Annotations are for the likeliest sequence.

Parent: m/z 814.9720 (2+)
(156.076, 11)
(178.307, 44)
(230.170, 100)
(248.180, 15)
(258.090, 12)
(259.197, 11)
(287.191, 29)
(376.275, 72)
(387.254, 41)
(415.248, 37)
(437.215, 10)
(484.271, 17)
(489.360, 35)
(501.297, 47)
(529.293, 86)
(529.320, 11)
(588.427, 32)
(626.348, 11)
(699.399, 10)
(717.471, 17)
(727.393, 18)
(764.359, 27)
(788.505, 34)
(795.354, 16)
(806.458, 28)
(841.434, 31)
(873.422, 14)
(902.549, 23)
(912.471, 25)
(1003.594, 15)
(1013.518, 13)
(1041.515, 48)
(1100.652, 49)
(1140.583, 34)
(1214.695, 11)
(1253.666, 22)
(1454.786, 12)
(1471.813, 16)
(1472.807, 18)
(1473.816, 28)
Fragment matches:
230.17 intact tag
259.20 a1
287.19 b1
376.28 y1
387.25 a2
415.25 b2
489.36 y2
501.30 a3
529.29 b3
588.43 y3
626.35 b4
699.40 a5
717.47 y4
727.39 b5
788.51 y5
806.46 parent-NH3^2
841.43 b6
902.55 y6
912.47 b7
1003.59 y7
1013.52 a8
1041.52 b8
1100.65 y8
1140.58 b9
1214.70 y9
1253.67 b10
Best match: [TMT6plex]-GQNPTNAEVLK[TMT6plex]
Confidence: confident
Molecular formula: C65[13C]8H123N17[15N]2O22; Matched intensity: 78%; Cleavages seen: 10 of 10; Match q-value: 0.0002; Peptide ends: one end was not made by the enzyme

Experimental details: The specimen is from Mus musculus. Sample conditions: material: jejunal tissue. Protease used: trypsin. Acquisition details: instrument Orbitrap Fusion Lumos, fragmentation HCD.